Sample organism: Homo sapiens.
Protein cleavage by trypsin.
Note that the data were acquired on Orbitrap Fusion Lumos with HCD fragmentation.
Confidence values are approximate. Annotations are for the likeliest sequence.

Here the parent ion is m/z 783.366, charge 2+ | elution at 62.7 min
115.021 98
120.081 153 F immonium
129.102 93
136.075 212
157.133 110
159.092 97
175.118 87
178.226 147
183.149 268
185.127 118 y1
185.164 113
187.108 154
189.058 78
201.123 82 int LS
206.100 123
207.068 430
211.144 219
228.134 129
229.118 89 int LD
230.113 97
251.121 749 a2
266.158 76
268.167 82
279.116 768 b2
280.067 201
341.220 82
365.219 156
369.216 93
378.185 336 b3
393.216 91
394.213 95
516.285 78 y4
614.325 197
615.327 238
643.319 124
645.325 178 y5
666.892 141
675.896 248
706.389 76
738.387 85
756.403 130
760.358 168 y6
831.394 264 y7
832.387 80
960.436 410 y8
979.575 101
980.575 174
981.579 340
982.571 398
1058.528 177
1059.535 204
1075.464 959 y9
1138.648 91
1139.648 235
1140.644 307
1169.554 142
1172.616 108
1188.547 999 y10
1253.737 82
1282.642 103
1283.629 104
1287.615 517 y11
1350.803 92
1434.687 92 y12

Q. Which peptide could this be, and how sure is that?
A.
1. MFVLDEADEMLSR(+10) (secure, 99%)

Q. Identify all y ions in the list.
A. y1, y4, y5, y6, y7, y8, y9, y10, y11 and y12.

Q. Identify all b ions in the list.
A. b2 and b3.

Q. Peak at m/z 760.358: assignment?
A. m/z 760.358 is y6: the last 6 residues (DEMLSR), charge 1+.